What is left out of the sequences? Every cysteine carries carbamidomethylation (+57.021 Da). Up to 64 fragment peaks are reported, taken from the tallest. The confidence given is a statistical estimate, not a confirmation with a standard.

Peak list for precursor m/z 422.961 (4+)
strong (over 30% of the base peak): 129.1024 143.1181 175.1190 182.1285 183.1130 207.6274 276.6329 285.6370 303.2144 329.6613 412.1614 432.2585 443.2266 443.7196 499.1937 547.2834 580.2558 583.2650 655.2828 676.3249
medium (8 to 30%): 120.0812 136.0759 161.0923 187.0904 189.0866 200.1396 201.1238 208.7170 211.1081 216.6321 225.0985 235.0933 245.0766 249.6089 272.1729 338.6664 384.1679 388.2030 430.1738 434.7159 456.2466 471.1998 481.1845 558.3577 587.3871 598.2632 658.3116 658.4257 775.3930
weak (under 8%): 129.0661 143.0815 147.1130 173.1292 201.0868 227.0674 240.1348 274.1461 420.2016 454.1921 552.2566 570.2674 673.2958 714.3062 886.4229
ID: EYHSVGIQVEDEKR
Est. probability: 0.99
PTMs: none
Elemental formula: C72H113N21O26
Matched intensity: 53%
Bond coverage: 8 of 13
Protein: DLG associated protein 2 (DLGAP2, A0ABI7VWY7)
Position in protein: 795-808
Taxon: Felis catus
Precursor neutral mass: 1687.815 Da
Order not shown by the fragments: E1-H3, S4-G6, I7-Q8
What each peak is: 175.1190 [y1]; 303.2144 [y2]; 432.2585 [y3]; 216.6321 [y3^2+]; 547.2834 [y4]; 274.1461 [y4^2+]; 676.3249 [y5]; 338.6664 [y5^2+]; 775.3930 [y6]; 388.2030 [y6^2+]; 430.1738 [b3]; 673.2958 [b6]; 207.6274 [y3-18^2+]; 658.3116 [y5-18]; 329.6613 [y5-18^2+]; 886.4229 [y7-17]; 443.2266 [y7-18^2+]; 443.7196 [y7-17^2+]; 412.1614 [b3-18]; 499.1937 [b4-18]; 598.2632 [b5-18]; 655.2828 [b6-18]; 225.0985 [int HS]; 227.0674 [int ED-18]; 245.0766 [int ED]; 136.0759 [Imm-Y]

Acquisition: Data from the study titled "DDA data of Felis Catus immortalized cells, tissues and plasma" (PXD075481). organism=Felis catus. The digest was prepared with trypsin. How were the spectra acquired? On Q Exactive HF, using HCD.